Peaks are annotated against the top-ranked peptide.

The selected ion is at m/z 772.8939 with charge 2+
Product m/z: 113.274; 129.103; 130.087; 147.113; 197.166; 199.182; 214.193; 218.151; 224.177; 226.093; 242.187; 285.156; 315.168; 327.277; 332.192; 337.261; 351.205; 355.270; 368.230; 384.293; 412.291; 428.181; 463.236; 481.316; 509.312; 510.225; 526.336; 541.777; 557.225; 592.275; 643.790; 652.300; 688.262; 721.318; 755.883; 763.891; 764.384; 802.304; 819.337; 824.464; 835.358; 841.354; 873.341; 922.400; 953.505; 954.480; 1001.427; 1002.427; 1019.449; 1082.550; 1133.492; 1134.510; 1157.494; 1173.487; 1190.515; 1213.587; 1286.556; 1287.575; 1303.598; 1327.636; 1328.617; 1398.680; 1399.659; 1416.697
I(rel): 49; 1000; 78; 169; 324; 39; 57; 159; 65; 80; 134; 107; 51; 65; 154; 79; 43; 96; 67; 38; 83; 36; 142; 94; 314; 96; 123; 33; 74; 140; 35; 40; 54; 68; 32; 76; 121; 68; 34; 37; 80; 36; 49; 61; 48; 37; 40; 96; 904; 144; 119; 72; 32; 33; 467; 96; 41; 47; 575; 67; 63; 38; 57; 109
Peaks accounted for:
| m/z | ion |
|---|---|
| 147.113 | y1 +K |
| 218.151 | y2 +A |
| 332.192 | y3 +N |
| 463.236 | y4 +M |
| 592.275 | y5 +E |
| 721.318 | y6 +E |
| 835.358 | y7 +N |
| 922.400 | y8 +S |
| 1019.449 | y9 +P |
| 510.225 | y9^2 |
| 1133.492 | y10 +N |
| 1190.515 | y11 +G |
| 1303.598 | y12 +L |
| 652.300 | y12^2 |
| 1416.697 | y13 +I |
| 242.187 | b2 +KI |
| 355.270 | b3 +L |
| 412.291 | b4 +G |
| 526.336 | b5 +N |
| 824.464 | b8 +PSN |
| 953.505 | b9 +E |
| 1082.550 | b10 +E |
| 541.777 | b10^2 |
| 1213.587 | b11 +M |
| 1327.636 | b12 +N |
| 1398.680 | b13 +A |
| 129.103 | y1-18 |
| 130.087 | y1-17 |
| 315.168 | y3-17 |
| 1001.427 | y9-18 |
| 1002.427 | y9-17 |
| 1173.487 | y11-17 |
| 1286.556 | y12-17 |
| 643.790 | y12-17^2 |
| 1399.659 | y13-17 |
| 224.177 | b2-18 |
| 337.261 | b3-18 |
| 509.312 | b5-17 |
| 214.193 | a2 |
| 327.277 | a3 |
| 763.891 | p-18^2 |
| 764.384 | p-17^2 |
| 285.156 | LGN internal |
| 428.181 | PSNE internal |
| 557.225 | PSNEE internal |
| 688.262 | PSNEEM internal |
Possible sequences:
1. KILGNPSNEEMNAK (99%)
PTMs: none; Chemical formula: C64H109N19O23S; Theoretical neutral mass: 1543.7664 Da; Precursor error: +4.4 ppm; Bond coverage: 13 of 13; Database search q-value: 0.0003; Precursor neutral mass: 1543.773 Da; Residues the ladder does not order: none

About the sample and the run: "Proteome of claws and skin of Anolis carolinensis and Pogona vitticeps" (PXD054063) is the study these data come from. Species listed for the study: Anolis carolinensis and Pogona vitticeps. Sample conditions: material: back skin. Digested with trypsin. Note that the data were acquired on Orbitrap Exploris 480 with HCD fragmentation.